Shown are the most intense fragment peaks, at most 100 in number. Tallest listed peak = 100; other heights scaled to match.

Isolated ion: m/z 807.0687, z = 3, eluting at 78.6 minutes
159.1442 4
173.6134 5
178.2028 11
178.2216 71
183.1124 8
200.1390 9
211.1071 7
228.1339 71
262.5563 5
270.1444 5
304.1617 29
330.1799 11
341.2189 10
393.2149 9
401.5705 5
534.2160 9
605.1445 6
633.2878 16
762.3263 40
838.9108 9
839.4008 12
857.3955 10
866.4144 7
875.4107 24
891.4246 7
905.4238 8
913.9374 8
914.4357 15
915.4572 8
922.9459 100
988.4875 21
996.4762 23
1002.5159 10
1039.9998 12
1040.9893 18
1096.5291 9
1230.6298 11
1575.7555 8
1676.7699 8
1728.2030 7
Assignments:
y2 +ER	304.1617
y4 +DD	534.2160
y5 +V	633.2878
y6 +E	762.3263
y7 +I	875.4107
y8 +L	988.4875
y9 +K[+114.0429]	1230.6298
y12 +GC[+57.0215]Q	1575.7555
y13 +T	1676.7699
y13++	838.9108
y15++ +PA	922.9459
y16++ +F	996.4762
y17++ +S	1039.9998
y18++ +I	1096.5291
b2 +LN	228.1339
b3 +I	341.2189
y7-H2O	857.3955
y15-H2O++	913.9374
y15-NH3++	914.4357
b2-NH3	211.1071
a2	200.1390
int PAT	270.1444
Candidate sequences:
#1 LNISFPATGC[+57.0215]QK[+114.0429]LIEVDDER	99%
Chemical formula: C103H167N29O36S | Monoisotopic mass: 2418.1849 Da | Precursor mass error: -0.3 ppm | Bond coverage: 13 of 19 | Protein match: Small ribosomal subunit protein eS6 (RPS6, P62753) | Taxon: Homo sapiens | Observed mass: 2418.184 Da | Order taken from the database: L1-N2, P6-A7, G9-Q11, E19-R20

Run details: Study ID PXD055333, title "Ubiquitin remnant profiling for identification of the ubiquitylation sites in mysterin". In terms of species, the sample is from Homo sapiens. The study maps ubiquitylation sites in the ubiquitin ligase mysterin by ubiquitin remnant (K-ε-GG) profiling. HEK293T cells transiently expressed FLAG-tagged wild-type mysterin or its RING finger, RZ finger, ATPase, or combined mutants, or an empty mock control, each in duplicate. The sample: strain: HEK293T; material: cells; genotype: mysterin ATPase mutant (K2426A/K2775A) overexpression; extract: K-ε-GG ubiquitin remnant peptide enrichment. Digestion was done with trypsin. Acquisition details: instrument Orbitrap Fusion Lumos, fragmentation HCD.